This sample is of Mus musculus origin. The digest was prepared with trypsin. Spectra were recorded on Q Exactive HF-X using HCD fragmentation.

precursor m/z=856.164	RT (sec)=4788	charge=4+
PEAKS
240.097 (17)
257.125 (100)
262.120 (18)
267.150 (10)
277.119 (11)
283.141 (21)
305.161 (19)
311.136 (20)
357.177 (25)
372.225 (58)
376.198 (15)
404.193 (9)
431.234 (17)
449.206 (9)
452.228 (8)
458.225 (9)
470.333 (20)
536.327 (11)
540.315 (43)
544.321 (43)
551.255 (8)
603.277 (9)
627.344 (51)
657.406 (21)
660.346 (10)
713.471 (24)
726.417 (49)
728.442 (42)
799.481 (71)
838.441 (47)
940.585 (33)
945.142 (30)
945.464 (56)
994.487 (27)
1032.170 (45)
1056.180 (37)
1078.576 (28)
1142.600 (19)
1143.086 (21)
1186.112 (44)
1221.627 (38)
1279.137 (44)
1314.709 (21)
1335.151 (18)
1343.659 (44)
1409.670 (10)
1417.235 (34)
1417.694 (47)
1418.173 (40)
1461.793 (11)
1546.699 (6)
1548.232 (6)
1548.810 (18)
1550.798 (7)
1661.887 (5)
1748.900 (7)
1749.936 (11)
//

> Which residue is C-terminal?
Lysine (K).

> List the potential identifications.
GQAAGGFFEDASEYDKSLSFQDMNLSRPLLK 99%

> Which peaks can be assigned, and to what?
257.125	b3
1032.170	y27^3
1343.659	y23^2
1279.137	y22^2
1186.112	y20^2
1221.627	y21^2
940.585	y8
945.142	y24^3
713.471	y6
1314.709	y11
470.333	y4
311.136	b4-NH3
1142.600	y19^2
1335.151	y23-NH3^2
262.120	int GGF
1548.810	y13
240.097	b3-NH3
536.327	y9^2
1461.793	y12
1661.887	y14

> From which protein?
Probable ATP-dependent RNA helicase DDX27 (Ddx27, Q921N6), residues 167 to 197.

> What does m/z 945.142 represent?
You are looking at y24^3 at m/z 945.142, which corresponds to the last 24 residues (FEDASEYDKSLSFQDMNLSRPLLK), charge 3+.

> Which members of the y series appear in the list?
y4, y6, y8, y9, y11, y12, y13, y14, y19, y20, y21, y22, y23, y24 and y27.

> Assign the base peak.
The identity of the m/z 257.125 peak is b3: the first 3 residues (GQA), charge 1+.